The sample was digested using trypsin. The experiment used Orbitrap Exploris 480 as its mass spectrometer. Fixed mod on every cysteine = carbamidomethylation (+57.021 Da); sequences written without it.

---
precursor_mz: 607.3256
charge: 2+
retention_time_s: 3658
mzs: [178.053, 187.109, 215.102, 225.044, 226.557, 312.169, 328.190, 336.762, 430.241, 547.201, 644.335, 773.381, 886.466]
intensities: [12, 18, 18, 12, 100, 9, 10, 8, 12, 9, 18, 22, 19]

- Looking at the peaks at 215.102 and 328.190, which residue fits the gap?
  gap=113.088; residue=leucine or isoleucine (L/I); residue mass=113.084

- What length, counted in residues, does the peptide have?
  It has 11 residues.

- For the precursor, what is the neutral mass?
  A neutral mass of 1212.637 Da follows from (m/z − 1.00728) × 2.

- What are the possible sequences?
  DVILEVDTPGR, 0.99

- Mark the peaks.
  a_2	187.109
b_2	215.102
y_3-NH3	312.169
b_3	328.190
y_4	430.241
y_6	644.335
y_7	773.381
y_8	886.466

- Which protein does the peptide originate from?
  Lipoprotein (JM64_05770, A0A172T3G8, Fervidobacterium pennivorans), residues 127 to 137 (other genes whose proteins hold it: 2).

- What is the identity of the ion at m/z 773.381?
  That's y_7 at m/z 773.381, in other words the last 7 residues (EVDTPGR), charge 1+.